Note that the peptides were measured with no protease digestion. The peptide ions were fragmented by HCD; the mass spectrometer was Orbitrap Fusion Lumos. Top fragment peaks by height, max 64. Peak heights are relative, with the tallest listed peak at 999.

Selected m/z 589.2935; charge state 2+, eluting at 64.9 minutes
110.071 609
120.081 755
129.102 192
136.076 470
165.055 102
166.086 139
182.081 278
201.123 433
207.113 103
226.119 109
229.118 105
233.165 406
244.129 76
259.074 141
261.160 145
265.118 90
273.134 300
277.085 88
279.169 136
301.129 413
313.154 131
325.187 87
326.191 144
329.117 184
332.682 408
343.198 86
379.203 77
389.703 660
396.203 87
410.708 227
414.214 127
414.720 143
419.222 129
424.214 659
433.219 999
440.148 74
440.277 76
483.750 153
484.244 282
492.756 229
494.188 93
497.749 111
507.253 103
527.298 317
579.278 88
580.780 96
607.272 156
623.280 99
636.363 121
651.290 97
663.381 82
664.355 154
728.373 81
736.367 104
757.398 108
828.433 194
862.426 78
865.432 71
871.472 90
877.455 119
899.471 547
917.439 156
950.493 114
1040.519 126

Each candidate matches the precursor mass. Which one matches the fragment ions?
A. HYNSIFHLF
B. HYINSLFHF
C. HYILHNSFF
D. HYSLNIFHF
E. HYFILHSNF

Answer: C
b and y ions that find a matching peak: 5 for A, 6 for B, 13 for C, 5 for D and 4 for E.

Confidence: very strong
What each peak is:
ion	m/z
y(1)	166.086
y(2)	313.154
y(5)	651.290
y(7)	877.455
y(8)	1040.519
b(2)	301.129
b(3)	414.214
b(4)	527.298
b(5)	664.355
b(5) 2+	332.682
b(6) 2+	389.703
b(7)	865.432
b(7) 2+	433.219
b(3)-H2O	396.203
b(7)-H2O 2+	424.214
b(8)-H2O 2+	497.749
a(2)	273.134
a(5)	636.363
precursor-NH3 2+	580.780
imm(H)	110.071
imm(F)	120.081
imm(Y)	136.076